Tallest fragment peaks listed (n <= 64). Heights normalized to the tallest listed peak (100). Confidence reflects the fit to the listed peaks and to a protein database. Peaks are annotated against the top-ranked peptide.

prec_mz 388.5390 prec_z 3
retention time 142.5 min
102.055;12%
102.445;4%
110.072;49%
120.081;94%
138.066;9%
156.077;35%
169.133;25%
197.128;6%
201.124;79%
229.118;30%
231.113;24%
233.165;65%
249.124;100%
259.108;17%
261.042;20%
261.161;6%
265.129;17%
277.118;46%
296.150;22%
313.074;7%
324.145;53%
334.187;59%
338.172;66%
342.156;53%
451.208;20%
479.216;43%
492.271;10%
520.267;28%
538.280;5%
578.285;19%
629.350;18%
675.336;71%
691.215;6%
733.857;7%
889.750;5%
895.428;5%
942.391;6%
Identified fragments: {"imm(E)": 102.055, "imm(H)": 110.072, "imm(F)": 120.081, "y1-H2O": 138.066, "y1": 156.077, "PV-CO internal": 169.133, "PV internal": 197.128, "a2": 201.124, "b2": 229.118, "FL-CO internal": 233.165, "EF-CO internal": 249.124, "EF-H2O internal": 259.108, "FL internal": 261.161, "EF internal": 277.118, "y2-H2O": 324.145, "PVH internal": 334.187, "y5^2": 338.172, "y2": 342.156, "y3": 479.216, "PVHW internal": 520.267, "y4": 578.285, "y5": 675.336}
First choice: VEFLPVHWH
Match confidence: secure, 99%
Close rivals: none found
Modified residues: none | Theoretical neutral mass: 1162.5924 Da | Explained intensity: 85% | From protein: SEC23-interacting protein (SEC23IP, Q9Y6Y8) | Organism: Homo sapiens | Neutral mass: 1162.595 Da

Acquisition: The sample was sourced from Homo sapiens. Conditions of this sample: material: formalin-fixed paraffin-embedded tumor tissue; clinical group: diffuse large B-cell lymphoma; mixed: patient tumor and super-SILAC cell line standard; extract: tryptic peptides, strong anion exchange fractionation. Fragment ions were generated by HCD.